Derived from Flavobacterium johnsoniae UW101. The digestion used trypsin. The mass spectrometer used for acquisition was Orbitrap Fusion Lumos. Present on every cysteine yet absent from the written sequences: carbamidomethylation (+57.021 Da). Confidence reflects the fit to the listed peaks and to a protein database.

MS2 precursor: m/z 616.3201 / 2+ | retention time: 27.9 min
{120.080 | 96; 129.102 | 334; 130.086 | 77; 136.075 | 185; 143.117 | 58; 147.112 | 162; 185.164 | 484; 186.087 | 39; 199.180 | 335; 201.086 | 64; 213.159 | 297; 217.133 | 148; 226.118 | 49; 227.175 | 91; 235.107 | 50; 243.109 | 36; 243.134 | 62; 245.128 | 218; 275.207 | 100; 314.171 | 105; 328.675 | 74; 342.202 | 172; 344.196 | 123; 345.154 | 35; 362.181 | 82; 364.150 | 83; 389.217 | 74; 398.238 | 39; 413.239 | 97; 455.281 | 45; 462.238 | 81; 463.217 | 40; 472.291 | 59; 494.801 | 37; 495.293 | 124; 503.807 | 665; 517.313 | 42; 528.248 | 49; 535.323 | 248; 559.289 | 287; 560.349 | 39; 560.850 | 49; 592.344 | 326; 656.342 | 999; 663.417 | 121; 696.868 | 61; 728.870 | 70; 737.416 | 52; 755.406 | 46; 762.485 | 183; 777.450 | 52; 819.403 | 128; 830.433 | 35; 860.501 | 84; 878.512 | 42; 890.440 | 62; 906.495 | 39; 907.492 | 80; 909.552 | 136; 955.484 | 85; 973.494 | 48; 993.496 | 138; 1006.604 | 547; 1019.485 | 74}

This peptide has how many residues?
It contains 11 residues.

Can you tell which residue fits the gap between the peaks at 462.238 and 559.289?
Between the peaks lies a gap of 97.051, matching proline (P), for which the residue mass is 97.053.

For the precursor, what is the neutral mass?
M = (m/z − 1.00728) × 2 = 1230.626 Da.

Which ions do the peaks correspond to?
y(1)-H2O 129.102, y(1)-NH3 130.086, imm Y 136.075, y(1) 147.112, a(2) 185.164, b(2) 213.159, internal IEA 314.171, y(6)++ 328.675, b(3) 342.202, internal EAY 364.150, y(4)-CH4SO 398.238, b(4) 413.239, y(4) 462.238, y(5)-CH4SO 495.293, y(5) 559.289, y(6)-CH4SO 592.344, y(6) 656.342, y(7)-CH4SO 755.406, y(7) 819.403, y(8) 890.440, y(9)-CH4SO 955.484, y(9) 1019.485

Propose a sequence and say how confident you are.
VIEAYPPPAM[Oxidation]K
Estimated probability: 0.99